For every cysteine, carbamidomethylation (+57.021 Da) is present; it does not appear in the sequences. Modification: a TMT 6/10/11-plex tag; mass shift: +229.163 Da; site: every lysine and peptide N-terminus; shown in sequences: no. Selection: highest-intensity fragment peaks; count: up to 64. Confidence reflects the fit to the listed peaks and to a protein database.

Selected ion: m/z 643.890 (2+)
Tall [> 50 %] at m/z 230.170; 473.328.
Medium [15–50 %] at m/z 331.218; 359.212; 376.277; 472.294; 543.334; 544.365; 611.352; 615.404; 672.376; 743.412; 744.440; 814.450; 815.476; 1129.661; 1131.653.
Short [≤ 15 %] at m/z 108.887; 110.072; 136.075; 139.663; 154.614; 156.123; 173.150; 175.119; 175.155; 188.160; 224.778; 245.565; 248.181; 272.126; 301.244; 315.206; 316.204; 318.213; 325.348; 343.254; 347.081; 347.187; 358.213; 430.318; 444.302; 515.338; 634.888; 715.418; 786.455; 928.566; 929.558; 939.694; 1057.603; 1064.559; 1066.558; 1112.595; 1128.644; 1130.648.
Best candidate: ELAEAAPK
Posterior probability: 99%
Next best: nothing close
PTMs: only the fixed ones; Calculated mass: 1285.7647 Da; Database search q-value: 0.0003; Protein: NADP-retinol dehydrogenase (RDH10, A0A1D5PLZ3); Position in protein: 86-93
Identified fragments:
| m/z | ion |
|---|---|
| 230.170 | intact tag |
| 272.126 | AEA internal |
| 331.218 | a1 |
| 359.212 | b1 |
| 376.277 | y1 |
| 444.302 | a2 |
| 472.294 | b2 |
| 473.328 | y2 |
| 515.338 | a3 |
| 543.334 | b3 |
| 544.365 | y3 |
| 615.404 | y4 |
| 634.888 | prec-H2O++ |
| 672.376 | b4 |
| 715.418 | a5 |
| 743.412 | b5 |
| 744.440 | y5 |
| 786.455 | a6 |
| 814.450 | b6 |
| 815.476 | y6 |
| 928.566 | y7 |

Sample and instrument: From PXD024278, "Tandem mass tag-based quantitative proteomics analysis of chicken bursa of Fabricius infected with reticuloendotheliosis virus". Derived from Gallus gallus. Sample conditions: strain: specific-pathogen-free chicken; material: bursa of Fabricius; fraction: 5. For digestion, trypsin was used. Fragment spectra were generated by HCD and measured on Q Exactive Plus.